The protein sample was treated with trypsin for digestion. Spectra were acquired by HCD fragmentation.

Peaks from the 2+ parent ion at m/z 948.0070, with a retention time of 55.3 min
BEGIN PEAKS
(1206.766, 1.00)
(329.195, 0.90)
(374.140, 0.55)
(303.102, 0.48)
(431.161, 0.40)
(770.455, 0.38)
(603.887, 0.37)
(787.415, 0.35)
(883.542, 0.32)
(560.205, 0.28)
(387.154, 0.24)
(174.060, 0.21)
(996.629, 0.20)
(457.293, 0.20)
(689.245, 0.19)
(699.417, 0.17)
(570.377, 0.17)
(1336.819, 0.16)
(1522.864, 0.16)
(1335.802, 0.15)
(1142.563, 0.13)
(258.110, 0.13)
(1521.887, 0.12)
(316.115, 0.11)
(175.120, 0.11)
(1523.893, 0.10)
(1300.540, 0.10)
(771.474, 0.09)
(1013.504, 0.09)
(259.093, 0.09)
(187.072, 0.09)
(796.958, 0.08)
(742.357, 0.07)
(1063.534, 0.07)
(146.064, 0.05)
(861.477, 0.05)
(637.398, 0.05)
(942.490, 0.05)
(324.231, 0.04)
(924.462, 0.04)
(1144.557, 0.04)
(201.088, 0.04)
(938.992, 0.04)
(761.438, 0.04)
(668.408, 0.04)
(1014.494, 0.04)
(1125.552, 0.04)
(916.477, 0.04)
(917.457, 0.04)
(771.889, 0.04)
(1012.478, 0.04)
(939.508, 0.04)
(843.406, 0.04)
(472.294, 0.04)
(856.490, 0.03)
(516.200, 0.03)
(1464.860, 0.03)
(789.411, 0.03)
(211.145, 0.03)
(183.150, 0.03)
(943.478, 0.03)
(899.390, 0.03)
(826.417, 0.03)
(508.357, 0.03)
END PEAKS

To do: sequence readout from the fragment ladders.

The 2+ precursor at m/z 948.0070 corresponds to a neutral mass of 1893.999 Da.

In the y series, reading runs from the C-terminus and begins at water plus a proton (19.018):
y1 175.120: +156.102 = R
y3 329.195: +154.075 = maybe G + P; order not shown
y4 457.293: +128.098 = K
y5 570.377: +113.084 = L/I
y6 699.417: +129.040 = E
y7 770.455: +71.038 = A
y8 883.542: +113.087 = L/I
y9 996.629: +113.087 = L/I
y11 1206.766: +210.137 = maybe L/I + P; order not shown
y12 1335.802: +129.036 = E
y13 1464.860: +129.058 = E
y14 1521.887: +57.027 = G
Final y -> MH+: 373.12 = a gap that this step does not resolve

Here is the b series, read from the N-terminus and starting from a proton (1.007):
b1 174.060: +173.053 = M with the terminal +42.01
b2 303.102: +129.042 = E
b3 374.140: +71.038 = A
b4 431.161: +57.021 = G
b5 560.205: +129.044 = E
b6 689.245: +129.040 = E
b8 899.390: +210.145 = maybe L/I + P; order not shown
b9 1012.478: +113.088 = L/I
b10 1125.552: +113.074 = L/I

These singly charged ions give only part of the sequence: [+42.0106]-MEAGEE[210.145]LLAELK[154.075]R. Read L as L or I.

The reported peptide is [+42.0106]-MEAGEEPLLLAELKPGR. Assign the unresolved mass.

210.145: PL, 210.137 by calculation
154.075: PG, 154.074 by calculation
The whole peptide comes to 1893.987 Da, against 1893.999 measured.

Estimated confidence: 99%
Annotated peaks: 146.064 = a1; 174.060 = b1; 175.120 = y1; 183.150 = PL-28 internal; 187.072 = GE internal; 201.088 = EA internal; 211.145 = PL internal; 258.110 = EAG internal; 259.093 = EE internal; 303.102 = b2; 316.115 = GEE internal; 324.231 = PLL internal; 329.195 = y3; 374.140 = b3; 387.154 = EAGE internal; 431.161 = b4; 457.293 = y4; 560.205 = b5; 570.377 = y5; 603.887 = y11^2; 637.398 = PLLLAE internal; 668.408 = y12^2; 689.245 = b6; 699.417 = y6; 761.438 = y14^2; 770.455 = y7; 796.958 = y15^2; 861.477 = y16^2; 883.542 = y8; 899.390 = b8; 938.992 = precursor-18^2; 939.508 = precursor-17^2; 996.629 = y9; 1012.478 = b9; 1125.552 = b10; 1206.766 = y11; 1335.802 = y12; 1464.860 = y13; 1521.887 = y14